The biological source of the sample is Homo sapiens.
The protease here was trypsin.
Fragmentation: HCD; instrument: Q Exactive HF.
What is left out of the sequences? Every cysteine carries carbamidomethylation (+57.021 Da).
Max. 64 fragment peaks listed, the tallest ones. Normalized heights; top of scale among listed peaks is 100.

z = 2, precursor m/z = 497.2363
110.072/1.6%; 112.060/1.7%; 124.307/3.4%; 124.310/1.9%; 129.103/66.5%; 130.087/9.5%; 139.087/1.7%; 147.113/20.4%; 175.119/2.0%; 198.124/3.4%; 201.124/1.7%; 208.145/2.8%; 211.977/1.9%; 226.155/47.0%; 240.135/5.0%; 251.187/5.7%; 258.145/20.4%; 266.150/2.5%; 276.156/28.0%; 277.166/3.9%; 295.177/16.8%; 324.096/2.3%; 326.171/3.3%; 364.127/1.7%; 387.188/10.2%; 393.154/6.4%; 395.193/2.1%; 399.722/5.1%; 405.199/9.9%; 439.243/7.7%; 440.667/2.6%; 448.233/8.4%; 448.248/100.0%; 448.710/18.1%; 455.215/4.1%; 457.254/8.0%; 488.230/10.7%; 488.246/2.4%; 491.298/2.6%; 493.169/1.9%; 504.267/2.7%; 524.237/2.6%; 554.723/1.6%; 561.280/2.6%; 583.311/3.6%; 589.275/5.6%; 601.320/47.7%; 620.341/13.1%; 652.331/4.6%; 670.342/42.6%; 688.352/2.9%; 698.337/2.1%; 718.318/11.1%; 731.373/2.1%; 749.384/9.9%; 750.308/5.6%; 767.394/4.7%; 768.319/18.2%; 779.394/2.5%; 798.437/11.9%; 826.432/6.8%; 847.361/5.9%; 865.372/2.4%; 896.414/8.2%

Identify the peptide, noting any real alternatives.
PKS(+79.97)PVEEK
Assignment confidence: firm, 99%
Other contenders: none

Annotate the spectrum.
y1	147.113
y2	276.156
y3	405.199
y4	504.267
y5	601.320
y6	768.319
y7	896.414
y7++	448.710
b2	226.155
b3	393.154
b5	589.275
b6	718.318
b7	847.361
y1-H2O	129.103
y1-NH3	130.087
y2-H2O	258.145
y3-H2O	387.188
y5-H2O	583.311
y6-H3PO4	670.342
y6-H2O	750.308
y7-H3PO4	798.437
y7-H3PO4++	399.722
b2-H2O	208.145
b3-H3PO4	295.177
b5-H3PO4	491.298
b6-H3PO4	620.341
b7-H3PO4	749.384
a5	561.280
parent-H3PO4++	448.248
parent-H2O++	488.230
int PVE	326.171
int S(+79.97)PV	364.127
int PVEE	455.215
int S(+79.97)PVE	493.169

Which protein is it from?
Neurofilament medium polypeptide (NEFM, P07197), residues 618 to 625.